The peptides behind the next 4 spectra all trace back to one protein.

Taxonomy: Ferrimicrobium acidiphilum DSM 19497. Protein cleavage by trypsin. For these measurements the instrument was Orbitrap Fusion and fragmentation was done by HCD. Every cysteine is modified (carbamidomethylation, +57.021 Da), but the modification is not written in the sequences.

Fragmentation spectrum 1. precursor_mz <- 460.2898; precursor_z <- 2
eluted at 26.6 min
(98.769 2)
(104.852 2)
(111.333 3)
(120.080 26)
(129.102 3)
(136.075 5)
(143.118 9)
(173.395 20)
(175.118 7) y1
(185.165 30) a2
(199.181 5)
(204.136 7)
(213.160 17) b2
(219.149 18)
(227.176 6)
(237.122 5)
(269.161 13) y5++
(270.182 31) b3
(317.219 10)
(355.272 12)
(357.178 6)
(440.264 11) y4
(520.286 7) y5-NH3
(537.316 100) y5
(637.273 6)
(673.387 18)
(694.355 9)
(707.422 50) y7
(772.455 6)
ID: LVGIPPAPR (secure, 99%)

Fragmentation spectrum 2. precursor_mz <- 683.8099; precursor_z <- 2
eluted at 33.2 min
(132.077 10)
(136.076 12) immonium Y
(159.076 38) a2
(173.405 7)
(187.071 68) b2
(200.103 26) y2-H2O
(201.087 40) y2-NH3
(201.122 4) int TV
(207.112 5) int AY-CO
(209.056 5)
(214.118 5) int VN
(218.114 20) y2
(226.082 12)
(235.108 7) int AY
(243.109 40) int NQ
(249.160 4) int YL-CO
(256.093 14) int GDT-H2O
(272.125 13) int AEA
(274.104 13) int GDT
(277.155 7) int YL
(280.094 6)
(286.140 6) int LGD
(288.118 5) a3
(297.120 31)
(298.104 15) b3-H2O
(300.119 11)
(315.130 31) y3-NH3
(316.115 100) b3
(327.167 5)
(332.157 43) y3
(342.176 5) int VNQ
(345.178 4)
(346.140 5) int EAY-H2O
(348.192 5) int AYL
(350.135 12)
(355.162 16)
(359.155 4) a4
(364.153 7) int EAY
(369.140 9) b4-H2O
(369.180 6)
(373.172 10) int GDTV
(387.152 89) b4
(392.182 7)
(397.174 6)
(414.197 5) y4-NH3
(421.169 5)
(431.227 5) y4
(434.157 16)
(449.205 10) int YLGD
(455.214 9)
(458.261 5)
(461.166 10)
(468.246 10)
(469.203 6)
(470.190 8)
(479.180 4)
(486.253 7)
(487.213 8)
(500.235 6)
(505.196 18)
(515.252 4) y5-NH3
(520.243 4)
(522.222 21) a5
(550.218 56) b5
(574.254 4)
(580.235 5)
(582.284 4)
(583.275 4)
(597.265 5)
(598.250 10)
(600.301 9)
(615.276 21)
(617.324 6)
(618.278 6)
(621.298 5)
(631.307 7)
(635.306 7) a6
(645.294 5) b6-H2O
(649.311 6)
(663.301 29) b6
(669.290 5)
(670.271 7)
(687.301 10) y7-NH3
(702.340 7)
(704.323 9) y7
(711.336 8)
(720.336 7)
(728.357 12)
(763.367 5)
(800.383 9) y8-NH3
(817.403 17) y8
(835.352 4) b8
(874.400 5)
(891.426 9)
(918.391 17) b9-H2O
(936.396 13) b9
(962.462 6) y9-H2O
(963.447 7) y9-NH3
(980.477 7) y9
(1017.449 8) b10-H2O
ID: DAEAYLGDTVNQA (secure, 99%)

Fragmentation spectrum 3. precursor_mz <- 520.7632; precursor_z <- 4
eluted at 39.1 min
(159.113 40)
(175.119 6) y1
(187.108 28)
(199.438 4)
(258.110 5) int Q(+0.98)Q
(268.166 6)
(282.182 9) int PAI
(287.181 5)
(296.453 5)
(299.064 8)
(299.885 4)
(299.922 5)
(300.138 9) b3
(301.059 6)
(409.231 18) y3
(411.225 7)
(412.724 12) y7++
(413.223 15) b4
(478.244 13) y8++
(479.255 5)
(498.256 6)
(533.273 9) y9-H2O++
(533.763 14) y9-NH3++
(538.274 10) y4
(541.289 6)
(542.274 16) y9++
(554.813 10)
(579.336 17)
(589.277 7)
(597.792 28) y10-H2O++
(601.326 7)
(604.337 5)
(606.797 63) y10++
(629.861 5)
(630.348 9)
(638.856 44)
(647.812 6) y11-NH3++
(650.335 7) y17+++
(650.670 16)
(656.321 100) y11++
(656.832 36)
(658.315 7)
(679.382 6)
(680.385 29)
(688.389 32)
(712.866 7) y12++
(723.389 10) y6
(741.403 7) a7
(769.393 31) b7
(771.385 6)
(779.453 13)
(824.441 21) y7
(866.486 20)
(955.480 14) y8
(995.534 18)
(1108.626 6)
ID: MPAIQDLVQ(+0.98)QMTGKEPHR (probable, 95%) or MPAIQDLVQQ(+0.98)MTGKEPHR (outside chance, 5%)
Localization is not certain.

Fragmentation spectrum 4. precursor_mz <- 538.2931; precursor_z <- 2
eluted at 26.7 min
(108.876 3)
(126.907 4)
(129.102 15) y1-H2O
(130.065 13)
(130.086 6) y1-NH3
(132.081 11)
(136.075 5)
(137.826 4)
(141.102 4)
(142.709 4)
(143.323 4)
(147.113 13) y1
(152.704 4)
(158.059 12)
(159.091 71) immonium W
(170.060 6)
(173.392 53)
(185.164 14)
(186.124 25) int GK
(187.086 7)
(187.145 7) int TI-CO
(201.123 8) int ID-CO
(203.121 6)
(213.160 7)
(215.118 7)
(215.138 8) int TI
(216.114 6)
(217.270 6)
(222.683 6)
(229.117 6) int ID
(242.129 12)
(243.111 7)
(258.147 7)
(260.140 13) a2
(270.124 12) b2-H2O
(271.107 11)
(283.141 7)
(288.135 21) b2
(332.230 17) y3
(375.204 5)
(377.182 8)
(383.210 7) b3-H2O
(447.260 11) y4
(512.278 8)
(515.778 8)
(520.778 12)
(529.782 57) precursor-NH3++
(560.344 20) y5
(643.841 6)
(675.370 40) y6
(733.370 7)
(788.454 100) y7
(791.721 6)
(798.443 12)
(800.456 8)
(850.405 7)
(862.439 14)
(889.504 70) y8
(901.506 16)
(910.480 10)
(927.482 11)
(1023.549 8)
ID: WTIDIDGKK (secure, 99%)

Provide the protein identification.
Chaperone protein DnaK (dnaK, A0A0D8FY77).

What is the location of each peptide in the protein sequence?
WTIDIDGKK (77-85), DAEAYLGDTVNQA (102-114), MPAIQDLVQQMTGKEPHR (318-335), LVGIPPAPR (431-439).

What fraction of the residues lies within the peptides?
That is 49 of 618 residues, so 8%.